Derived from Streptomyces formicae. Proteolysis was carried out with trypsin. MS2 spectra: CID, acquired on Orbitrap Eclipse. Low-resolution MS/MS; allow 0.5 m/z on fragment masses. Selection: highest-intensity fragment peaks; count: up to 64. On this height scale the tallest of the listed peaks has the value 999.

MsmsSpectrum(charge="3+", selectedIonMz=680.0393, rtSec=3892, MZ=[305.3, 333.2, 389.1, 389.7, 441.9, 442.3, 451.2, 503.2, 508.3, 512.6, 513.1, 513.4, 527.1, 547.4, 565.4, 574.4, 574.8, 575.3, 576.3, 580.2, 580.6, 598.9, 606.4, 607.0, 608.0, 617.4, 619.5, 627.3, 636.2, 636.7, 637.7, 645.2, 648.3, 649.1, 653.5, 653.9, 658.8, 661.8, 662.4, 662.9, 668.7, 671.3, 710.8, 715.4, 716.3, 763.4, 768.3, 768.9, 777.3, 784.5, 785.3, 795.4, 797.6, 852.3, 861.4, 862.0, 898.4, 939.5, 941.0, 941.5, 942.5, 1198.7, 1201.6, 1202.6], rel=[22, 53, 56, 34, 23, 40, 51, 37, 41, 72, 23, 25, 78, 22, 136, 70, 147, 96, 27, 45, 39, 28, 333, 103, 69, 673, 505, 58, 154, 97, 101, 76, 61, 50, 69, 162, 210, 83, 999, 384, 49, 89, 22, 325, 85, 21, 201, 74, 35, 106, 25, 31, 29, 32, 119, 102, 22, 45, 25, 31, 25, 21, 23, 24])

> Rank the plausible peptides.
[+304.2071]-HAYTNK[+304.2071]PDWQGL (confidence 99%)

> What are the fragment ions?
503.2 y4 | 715.4 y6 | 574.4 y7(2+) | 763.4 y10(2+) | 442.3 b1 | 777.3 b4 | 662.4 b6(2+) | 768.3 b8(2+) | 861.4 b9(2+) | 617.4 b10(3+) | 636.7 b11(3+) | 565.4 y7-H2O(2+) | 648.3 a3 | 716.3 y6 isotope

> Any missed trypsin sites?
No missed cleavages.

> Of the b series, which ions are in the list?
b1, b4, b6, b8, b9, b10 and b11.

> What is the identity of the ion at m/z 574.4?
m/z 574.4 is y7(2+): the last 7 residues (KPDWQGL), charge 2+.